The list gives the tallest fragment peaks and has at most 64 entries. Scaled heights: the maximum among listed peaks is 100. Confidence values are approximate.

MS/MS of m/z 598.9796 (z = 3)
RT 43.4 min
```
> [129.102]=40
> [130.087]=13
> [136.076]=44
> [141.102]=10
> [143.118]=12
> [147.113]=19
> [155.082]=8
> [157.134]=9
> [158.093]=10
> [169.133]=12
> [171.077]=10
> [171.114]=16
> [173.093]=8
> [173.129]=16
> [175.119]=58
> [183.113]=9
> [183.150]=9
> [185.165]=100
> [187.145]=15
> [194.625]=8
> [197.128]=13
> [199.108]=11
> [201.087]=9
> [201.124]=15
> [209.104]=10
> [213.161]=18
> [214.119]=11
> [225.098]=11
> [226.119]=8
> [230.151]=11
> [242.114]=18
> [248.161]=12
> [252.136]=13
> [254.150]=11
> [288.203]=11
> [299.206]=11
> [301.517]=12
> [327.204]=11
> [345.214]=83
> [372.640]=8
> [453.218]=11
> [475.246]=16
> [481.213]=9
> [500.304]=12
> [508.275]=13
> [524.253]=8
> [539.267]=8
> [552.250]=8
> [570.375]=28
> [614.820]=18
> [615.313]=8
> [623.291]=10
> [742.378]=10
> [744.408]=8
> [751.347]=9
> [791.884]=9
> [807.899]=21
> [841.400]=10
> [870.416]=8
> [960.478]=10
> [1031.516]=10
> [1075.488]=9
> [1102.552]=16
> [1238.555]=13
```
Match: LVGTQGHAAAFSFYPTK [99%]
Modifications: none | Calculated monoisotopic mass: 1793.9101 Da | Share of listed intensity explained: 42% | Bond coverage: 9 of 16 | From protein: Daunorubicin biosynthesis sensory transduction protein DnrJ (dnrJ, P25048) | Location: 170-186 | Neutral mass: 1793.917 Da | Order taken from the database: L1-V2, G3-H7, A10-F11, S12-F13
Ion assignments:
147.113 → y1
248.161 → y2
345.214 → y3
508.275 → y4
742.378 → y6
960.478 → y8
1031.516 → y9
1102.552 → y10
791.884 → y15++
213.161 → b2
129.102 → y1-H2O
130.087 → y1-NH3
230.151 → y2-H2O
327.204 → y3-H2O
185.165 → a2
214.119 → internal AAA
136.076 → imm. Y

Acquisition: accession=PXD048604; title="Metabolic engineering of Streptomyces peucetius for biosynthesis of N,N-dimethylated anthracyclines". Sample from Streptomyces peucetius subsp. caesius. Proteins were cut into peptides with trypsin. Fragment spectra were generated by HCD and measured on Q Exactive HF.